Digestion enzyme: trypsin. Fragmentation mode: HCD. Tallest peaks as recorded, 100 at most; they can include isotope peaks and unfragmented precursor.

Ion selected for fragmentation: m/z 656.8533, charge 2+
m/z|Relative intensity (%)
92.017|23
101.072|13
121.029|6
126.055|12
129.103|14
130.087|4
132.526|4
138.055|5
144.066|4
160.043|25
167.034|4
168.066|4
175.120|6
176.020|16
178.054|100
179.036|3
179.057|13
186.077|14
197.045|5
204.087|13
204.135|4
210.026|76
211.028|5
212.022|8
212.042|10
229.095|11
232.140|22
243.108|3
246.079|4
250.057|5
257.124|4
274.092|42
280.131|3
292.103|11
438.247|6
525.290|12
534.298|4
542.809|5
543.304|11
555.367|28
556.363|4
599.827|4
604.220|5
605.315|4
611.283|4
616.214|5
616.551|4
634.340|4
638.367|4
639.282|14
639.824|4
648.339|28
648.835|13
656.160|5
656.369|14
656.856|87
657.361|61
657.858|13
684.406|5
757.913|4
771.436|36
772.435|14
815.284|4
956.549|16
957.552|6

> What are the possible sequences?
NNQK[Carbamidomethyl]SEPLIGR, 90%

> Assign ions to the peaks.
656.856 → precursor 2+
657.361 → precursor 2+ isotope
771.436 → y7
555.367 → y5
648.339 → precursor-NH3 2+
232.140 → y2
956.549 → y8
772.435 → y7 isotope
648.835 → precursor-NH3 2+ isotope
657.858 → precursor 2+ 2nd isotope
101.072 → imm(Q)
229.095 → b2
175.120 → y1
957.552 → y8 isotope
684.406 → y6
542.809 → y9 2+
534.298 → y9-NH3 2+
599.827 → y10 2+
611.283 → b5-H2O

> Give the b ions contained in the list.
b2.

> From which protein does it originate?
Fibronectin (FN1, P02751), residues 2069 to 2079.

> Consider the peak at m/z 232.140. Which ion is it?
The annotation at m/z 232.140 is y2, which stands for the last 2 residues (GR), charge 1+.

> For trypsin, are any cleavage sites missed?
There are none.